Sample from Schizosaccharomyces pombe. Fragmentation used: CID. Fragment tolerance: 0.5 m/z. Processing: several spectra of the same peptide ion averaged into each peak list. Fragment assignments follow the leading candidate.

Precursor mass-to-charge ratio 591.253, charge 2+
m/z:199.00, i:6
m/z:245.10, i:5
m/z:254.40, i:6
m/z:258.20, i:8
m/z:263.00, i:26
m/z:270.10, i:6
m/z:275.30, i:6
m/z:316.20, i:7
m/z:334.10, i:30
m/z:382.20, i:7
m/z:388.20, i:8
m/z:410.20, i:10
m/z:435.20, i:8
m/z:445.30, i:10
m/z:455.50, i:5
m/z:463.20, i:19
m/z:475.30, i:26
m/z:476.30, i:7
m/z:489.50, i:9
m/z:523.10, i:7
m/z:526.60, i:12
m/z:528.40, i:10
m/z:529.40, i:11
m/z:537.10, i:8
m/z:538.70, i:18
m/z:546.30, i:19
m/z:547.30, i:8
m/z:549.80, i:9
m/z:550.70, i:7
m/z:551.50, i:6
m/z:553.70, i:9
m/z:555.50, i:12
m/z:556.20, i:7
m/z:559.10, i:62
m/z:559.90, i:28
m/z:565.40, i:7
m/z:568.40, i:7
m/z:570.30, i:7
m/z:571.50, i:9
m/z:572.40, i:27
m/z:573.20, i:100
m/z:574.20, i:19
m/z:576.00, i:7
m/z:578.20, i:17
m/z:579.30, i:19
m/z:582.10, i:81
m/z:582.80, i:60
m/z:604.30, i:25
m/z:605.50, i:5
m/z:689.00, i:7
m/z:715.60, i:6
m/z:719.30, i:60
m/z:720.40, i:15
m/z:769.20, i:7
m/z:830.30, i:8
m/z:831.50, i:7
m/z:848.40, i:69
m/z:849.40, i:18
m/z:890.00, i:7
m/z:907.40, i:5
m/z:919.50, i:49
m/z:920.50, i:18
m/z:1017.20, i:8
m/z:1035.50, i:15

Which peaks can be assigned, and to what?
y2 +QK at 275.30 | y3 +L at 388.20 | y4 +S at 475.30 | y5 +E at 604.30 | y6 +D at 719.30 | y7 +E at 848.40 | y8 +A at 919.50 | b2 +M(+15.99)D at 263.00 | b3 +A at 334.10 | b4 +E at 463.20 | b5 +D at 578.20 | b8 +ESL at 907.40 | b9 +Q at 1035.50 | y2-NH3 at 258.20 | b2-H2O at 245.10 | b3-H2O at 316.20 | a4 at 435.20 | p-H2O++ at 582.10 | y4 13C at 476.30 | y6 13C at 720.40 | y7 13C at 849.40 | y8 13C at 920.50

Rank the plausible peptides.
M(+15.99)DAEDESLQK
P(correct): 99%

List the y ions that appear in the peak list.
y2, y3, y4, y5, y6, y7 and y8.

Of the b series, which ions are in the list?
b2, b3, b4, b5, b8 and b9.